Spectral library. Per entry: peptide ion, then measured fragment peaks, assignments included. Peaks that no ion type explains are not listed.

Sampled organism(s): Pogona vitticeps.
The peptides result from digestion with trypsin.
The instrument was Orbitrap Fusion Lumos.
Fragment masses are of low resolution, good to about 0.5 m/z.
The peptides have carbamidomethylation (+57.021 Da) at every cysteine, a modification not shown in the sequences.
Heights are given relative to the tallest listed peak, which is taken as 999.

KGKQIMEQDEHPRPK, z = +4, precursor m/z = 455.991
249.3 142 y4²⁺
424.3 200 b4-H2O
497.4 999 y4
503.7 268 y8²⁺ or y12³⁺
568.5 491 y9²⁺
633.7 348 y10²⁺
634.4 480 y5
690.6 166 y11²⁺
Chance of being right: 99%